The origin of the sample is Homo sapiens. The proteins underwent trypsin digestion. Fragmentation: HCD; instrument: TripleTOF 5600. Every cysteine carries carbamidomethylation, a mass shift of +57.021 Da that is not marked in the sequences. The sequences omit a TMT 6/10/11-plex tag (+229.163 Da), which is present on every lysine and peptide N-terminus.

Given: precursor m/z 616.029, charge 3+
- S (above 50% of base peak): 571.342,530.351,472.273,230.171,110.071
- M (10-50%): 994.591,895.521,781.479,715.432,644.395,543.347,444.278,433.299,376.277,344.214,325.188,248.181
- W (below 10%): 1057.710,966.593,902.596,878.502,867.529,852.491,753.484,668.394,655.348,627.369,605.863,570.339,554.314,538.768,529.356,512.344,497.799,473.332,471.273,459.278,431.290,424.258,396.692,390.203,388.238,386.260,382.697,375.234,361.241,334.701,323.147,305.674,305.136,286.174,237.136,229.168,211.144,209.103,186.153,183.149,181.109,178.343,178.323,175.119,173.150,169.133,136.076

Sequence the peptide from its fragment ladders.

With m/z 616.029 and charge 3+, the precursor has a neutral mass of 1845.065 Da.

The y-ion series, read from the C-terminus, with a start of 19.018 (water plus a proton):
y1 376.277: +357.259 = K(+229.16)
y2 433.299: +57.022 = G
y3 530.351: +97.052 = P
y4 644.395: +114.044 = N
y5 715.432: +71.037 = A
y6 852.491: +137.059 = H
Delta mass, final y ion to intact peptide (MH+): 993.58 = an open gap

b series, read from the N-terminus, beginning at a proton (1.007):
b1 344.214: +343.207 = N with the terminal +229.16
b2 472.273: +128.059 = Q
b3 571.342: +99.069 = V
b4 668.394: +97.052 = P
b5 781.479: +113.085 = L/I
b6 895.521: +114.042 = N
b7 994.591: +99.070 = V

The spectrum matches NQVPINVHANPGK, whose calculated mass is 1845.063 Da. The steps do not tell L from I, so the letters chosen there are not shown by the ladders.

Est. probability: 99%
Fragment ions:
y1	376.28
y2	433.30
y3	530.35
y4	644.40
y5	715.43
y6	852.49
b1	344.21
b2	472.27
b3	571.34
b4	668.39
b5	781.48
b6	895.52
b7	994.59
y3-H2O	512.34
y4-NH3	627.37
b3-NH3	554.31
b6-NH3	878.50
a2	444.28
a3	543.35
a5	753.48
a6	867.53
a7	966.59
int(HA-CO)	181.11
int(PI-CO)	183.15
int(HA)	209.10
int(PI)	211.14
int(VH)	237.14
int(HAN)	323.15
int(QVP)	325.19
int(VPIN)	424.26
Imm-H	110.07
whole tag	230.17